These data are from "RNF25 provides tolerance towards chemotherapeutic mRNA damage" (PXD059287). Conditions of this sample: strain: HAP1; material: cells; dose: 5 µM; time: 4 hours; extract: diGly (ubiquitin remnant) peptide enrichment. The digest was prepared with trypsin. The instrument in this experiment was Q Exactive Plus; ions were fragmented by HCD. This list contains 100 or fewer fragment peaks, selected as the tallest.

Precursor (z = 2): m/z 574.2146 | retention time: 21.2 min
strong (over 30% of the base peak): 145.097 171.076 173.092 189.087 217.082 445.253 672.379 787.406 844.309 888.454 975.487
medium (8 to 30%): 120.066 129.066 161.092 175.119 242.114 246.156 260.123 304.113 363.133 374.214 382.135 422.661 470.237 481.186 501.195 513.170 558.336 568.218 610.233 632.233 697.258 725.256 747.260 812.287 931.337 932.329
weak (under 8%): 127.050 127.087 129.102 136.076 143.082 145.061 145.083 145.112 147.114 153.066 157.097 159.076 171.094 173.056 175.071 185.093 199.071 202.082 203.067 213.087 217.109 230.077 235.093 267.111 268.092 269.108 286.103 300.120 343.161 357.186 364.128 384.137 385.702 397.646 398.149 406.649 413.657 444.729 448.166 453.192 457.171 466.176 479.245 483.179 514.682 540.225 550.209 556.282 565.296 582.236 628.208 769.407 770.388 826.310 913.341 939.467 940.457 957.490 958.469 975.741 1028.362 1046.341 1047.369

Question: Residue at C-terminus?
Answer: T, that is, threonine.

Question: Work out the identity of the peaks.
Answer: y1 +T 120.066, y2 +D 235.093, y4 +HE 501.195, y5 +M 632.233, y6 +D 747.260, y7 +P 844.309, y7++ 422.661, y8 +S 931.337, y8++ 466.176, b2 +TD 217.082, b3 +S 304.113, b8 913.341, b8++ 457.171, b9 +D 1028.362, b9++ 514.682, y4-H2O 483.179, y7-H2O 826.310, y7-H2O++ 413.657, b2-H2O 199.071, b3-H2O 286.103, b8-H2O++ 448.166, a2 189.087, int DSP 300.120, int HED 382.135, int MHE 398.149, int PDMH 481.186, int PDMHED 725.256

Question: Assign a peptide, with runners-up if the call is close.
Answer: TDSPDMHEDT [99%]